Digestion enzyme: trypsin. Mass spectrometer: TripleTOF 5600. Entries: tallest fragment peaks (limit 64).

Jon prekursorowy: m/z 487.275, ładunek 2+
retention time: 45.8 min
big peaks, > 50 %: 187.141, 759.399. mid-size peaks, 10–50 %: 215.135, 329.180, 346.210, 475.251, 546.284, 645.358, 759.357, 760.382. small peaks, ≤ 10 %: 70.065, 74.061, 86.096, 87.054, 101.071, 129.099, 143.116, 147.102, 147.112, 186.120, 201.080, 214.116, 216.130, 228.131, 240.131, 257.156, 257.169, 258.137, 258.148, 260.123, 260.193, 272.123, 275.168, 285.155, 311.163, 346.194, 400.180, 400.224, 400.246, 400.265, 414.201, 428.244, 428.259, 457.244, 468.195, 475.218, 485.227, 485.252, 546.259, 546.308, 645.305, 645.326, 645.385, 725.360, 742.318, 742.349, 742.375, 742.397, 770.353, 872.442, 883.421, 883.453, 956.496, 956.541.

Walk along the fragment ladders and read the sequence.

For precursor m/z 487.275 and charge 2+: neutral mass 972.535 Da.

For the y series, read from the C-terminus and start from water plus a proton (19.018):
y1 147.112: +128.094 = K
y2 275.168: +128.056 = Q
y3 346.210: +71.042 = A
y4 475.251: +129.041 = E
y5 546.284: +71.033 = A
y6 645.358: +99.074 = V
y7 759.399: +114.041 = N
From the final y ion to the full peptide (MH+): 214.14 = maybe L/I + T; order not shown

In the b series, reading runs from the N-terminus and begins at a proton (1.007):
b2 215.135: +214.128 = maybe L/I + T; order not shown
b3 329.180: +114.045 = N
b4 428.244: +99.064 = V

Putting the steps together: [gap 214.128]NVAEAQK. This is not a full sequence.

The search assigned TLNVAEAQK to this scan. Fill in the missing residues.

TL accounts for the 214.128 gap (calc. 214.132).
Its calculated mass is 972.524 Da, and the precursor gives 972.535.

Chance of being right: 99%
Assignments:
  759.399 y_7
  187.141 a_2
  546.284 y_5
  215.135 b_2
  645.358 y_6
  329.180 b_3
  475.251 y_4
  346.210 y_3
  86.096 imm. L/I
  742.375 y_7-NH3
  74.061 a_1
  214.116 internal-NV
  87.054 imm. N
  186.120 internal-NV-CO
  275.168 y_2
  101.071 imm. Q
  285.155 internal-NVA
  414.201 internal-NVAE
  258.148 y_2-NH3
  147.112 y_1
  457.244 y_4-H2O
  129.099 y_1-H2O
  228.131 internal-LN
  257.156 y_2-H2O
  272.123 internal-AEA
  428.244 b_4
  311.163 b_3-H2O
  400.180 internal-AEAQ